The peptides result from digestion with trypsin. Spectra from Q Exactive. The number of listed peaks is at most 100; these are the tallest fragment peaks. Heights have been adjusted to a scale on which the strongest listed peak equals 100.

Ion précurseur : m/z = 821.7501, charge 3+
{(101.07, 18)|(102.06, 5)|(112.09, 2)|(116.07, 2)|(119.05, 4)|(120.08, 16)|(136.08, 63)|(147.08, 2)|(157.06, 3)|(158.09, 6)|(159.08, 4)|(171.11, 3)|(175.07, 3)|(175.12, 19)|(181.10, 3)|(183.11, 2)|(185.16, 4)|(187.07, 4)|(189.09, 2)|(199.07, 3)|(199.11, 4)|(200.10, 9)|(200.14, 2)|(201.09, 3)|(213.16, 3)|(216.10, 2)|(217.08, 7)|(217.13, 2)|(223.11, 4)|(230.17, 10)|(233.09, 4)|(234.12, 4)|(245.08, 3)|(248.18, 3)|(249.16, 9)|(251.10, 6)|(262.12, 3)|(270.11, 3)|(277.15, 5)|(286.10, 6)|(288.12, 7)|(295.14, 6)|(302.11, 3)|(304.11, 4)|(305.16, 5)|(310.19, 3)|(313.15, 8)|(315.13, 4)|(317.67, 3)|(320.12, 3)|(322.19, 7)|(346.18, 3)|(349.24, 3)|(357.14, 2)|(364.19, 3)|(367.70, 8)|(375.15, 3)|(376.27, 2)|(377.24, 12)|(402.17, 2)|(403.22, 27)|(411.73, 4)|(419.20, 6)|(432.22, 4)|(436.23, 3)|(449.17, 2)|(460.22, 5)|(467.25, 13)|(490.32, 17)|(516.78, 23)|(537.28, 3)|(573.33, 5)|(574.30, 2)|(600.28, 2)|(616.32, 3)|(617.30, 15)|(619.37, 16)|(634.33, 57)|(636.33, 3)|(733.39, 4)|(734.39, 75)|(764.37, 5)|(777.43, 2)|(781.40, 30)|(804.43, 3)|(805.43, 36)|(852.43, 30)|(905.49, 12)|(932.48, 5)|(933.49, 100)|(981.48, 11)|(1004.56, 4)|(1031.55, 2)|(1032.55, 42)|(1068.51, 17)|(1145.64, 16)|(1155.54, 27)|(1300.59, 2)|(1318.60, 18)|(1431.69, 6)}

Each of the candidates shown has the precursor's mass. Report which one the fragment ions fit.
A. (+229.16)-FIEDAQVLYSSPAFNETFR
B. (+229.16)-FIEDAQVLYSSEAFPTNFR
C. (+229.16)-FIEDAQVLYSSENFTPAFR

B, peptide (+229.16)-FIEDAQVLYSSEAFPTNFR. Matched b and y ions by option: 15 for A, 21 for B and 16 for C.

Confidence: 99%
Identified fragments: 175.12 y1; 322.19 y2; 436.23 y3; 537.28 y4; 634.33 y5; 317.67 y5^2; 781.40 y6; 852.43 y7; 981.48 y8; 1068.51 y9; 1155.54 y10; 1318.60 y11; 1431.69 y12; 377.24 b1; 490.32 b2; 619.37 b3; 734.39 b4; 805.43 b5; 933.49 b6; 1032.55 b7; 1145.64 b8; 158.09 y1-NH3; 305.16 y2-NH3; 419.20 y3-NH3; 616.32 y5-H2O; 617.30 y5-NH3; 764.37 y6-NH3; 1300.59 y11-H2O; 349.24 a1; 777.43 a5; 905.49 a6; 1004.56 a7; 147.08 SS-CO internal; 157.06 SS-H2O internal; 159.08 DA-CO internal; 171.11 PT-CO internal; 175.07 SS internal; 181.10 PT-H2O internal; 185.16 VL-CO internal; 187.07 DA internal; 189.09 SE-CO internal; 199.07 SE-H2O internal; 199.11 PT internal; 200.10 AQ internal; 201.09 EA internal; 213.16 VL internal; 216.10 TN internal; 217.08 SE internal; 223.11 YS-CO internal; 233.09 YS-H2O internal; 234.12 NF-CO internal; 245.08 ED internal; 249.16 LY-CO internal; 251.10 YS internal; 262.12 NF internal; 270.11 SEA-H2O internal; 277.15 LY internal; 286.10 SSE-H2O internal; 288.12 SEA internal; 295.14 PTN-H2O internal; 304.11 SSE internal; 313.15 PTN internal; 315.13 DAQ internal; 346.18 FPT internal; 364.19 LYS internal; 375.15 SSEA internal; 460.22 FPTN internal; 101.07 immonium Q; 102.06 immonium E; 112.09 immonium R-NH3; 120.08 immonium F; 136.08 immonium Y; 230.17 whole tag